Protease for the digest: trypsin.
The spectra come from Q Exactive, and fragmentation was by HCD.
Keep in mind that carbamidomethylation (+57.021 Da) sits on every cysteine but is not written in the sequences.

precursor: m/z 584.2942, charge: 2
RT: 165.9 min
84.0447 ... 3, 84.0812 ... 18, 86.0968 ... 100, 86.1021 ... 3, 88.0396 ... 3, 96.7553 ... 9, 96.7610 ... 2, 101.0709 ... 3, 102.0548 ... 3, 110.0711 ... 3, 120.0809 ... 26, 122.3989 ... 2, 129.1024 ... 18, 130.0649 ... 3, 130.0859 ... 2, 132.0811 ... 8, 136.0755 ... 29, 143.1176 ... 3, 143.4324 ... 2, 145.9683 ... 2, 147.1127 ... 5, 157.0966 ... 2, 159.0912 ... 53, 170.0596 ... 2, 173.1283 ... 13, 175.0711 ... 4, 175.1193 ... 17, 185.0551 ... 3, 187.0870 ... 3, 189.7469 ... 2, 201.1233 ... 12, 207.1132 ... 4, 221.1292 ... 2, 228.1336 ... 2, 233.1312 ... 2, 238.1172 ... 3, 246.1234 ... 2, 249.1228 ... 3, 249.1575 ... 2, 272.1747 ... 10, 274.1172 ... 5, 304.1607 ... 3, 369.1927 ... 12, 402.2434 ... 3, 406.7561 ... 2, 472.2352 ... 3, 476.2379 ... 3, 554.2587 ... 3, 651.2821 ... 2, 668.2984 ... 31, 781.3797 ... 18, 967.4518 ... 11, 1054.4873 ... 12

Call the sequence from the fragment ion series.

At charge 2+, a precursor m/z of 584.2942 gives a neutral mass of 1166.574 Da.

The y-ion series, read from the C-terminus, with a start of 19.018 (water plus a proton):
y1 175.1193: +156.1015 = R
y2 304.1607: +129.0414 = E
y4 554.2587: +250.0980 = maybe S + Y; order not shown
y5 668.2984: +114.0397 = N
y6 781.3797: +113.0813 = L/I
y7 967.4518: +186.0721 = W
y8 1054.4873: +87.0355 = S
Remaining mass between the last y ion and MH+: 113.09 = L/I

What the steps support is LSWLN(250.0980 Da)ER; they leave the rest open. Read L as L or I.

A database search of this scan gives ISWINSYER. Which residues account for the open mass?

The gap of 250.0980 is SY, calculated 250.095.
Whole peptide: calculated 1166.572 Da, measured 1166.574.

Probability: 0.99
Fragment assignments: {"175.12": "y1", "304.16": "y2", "554.26": "y4", "668.30": "y5", "781.38": "y6", "967.45": "y7", "1054.49": "y8", "201.12": "b2", "651.28": "y5-NH3", "369.19": "b3-H2O", "173.13": "a2", "228.13": "internal IN", "246.12": "internal SW-CO", "274.12": "internal SW", "84.04": "imm. E-H2O", "86.10": "imm. L/I", "102.05": "imm. E", "136.08": "imm. Y", "159.09": "imm. W"}